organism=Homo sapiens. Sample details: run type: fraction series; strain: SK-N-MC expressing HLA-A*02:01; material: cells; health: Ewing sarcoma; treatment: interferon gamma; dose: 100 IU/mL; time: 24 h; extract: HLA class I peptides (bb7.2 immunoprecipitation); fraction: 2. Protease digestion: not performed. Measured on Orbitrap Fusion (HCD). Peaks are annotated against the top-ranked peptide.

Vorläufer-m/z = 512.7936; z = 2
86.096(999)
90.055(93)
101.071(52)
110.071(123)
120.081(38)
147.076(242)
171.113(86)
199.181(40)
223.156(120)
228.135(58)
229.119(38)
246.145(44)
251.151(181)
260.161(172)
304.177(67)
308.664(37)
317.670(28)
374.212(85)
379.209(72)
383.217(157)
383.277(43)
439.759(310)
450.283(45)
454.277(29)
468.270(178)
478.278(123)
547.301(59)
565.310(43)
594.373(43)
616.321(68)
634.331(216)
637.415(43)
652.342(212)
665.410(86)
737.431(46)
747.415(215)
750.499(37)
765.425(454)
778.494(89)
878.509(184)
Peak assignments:
y1 +A 90.055
y2 +G 147.076
y3 +L 260.161
b2 +HL 251.151
b4 +AG 379.209
b5 +V 478.278
b6 +S 565.310
b7 +S 652.342
b8 +I 765.425
b8 2+ 383.217
b9 +L 878.509
b9 2+ 439.759
b10 2+ +G 468.270
b3-H2O 304.177
b7-H2O 634.331
b7-H2O 2+ 317.670
b8-H2O 747.415
b8-H2O 2+ 374.212
a2 223.156
a5 450.283
a8 737.431
internal LG 171.113
internal AGV 228.135
imm(L/I) 86.096
imm(H) 110.071
Candidate peptides:
  HLAGVSSILGA, probability 99%
PTMs: none
Molecular formula: C45H77N13O14
Calculated mass: 1023.5713 Da
Bond coverage: 8 of 10
Taxon: Homo sapiens
Measured neutral mass: 1023.573 Da
Order not fixed by the main ion series: H1-L2, A3-G4
Another precursor seems to contribute: RLIPNAIQV (2+, m/z 512.32): y2 246.145, b3 383.277, b5 594.373, b6 665.410, b7 778.494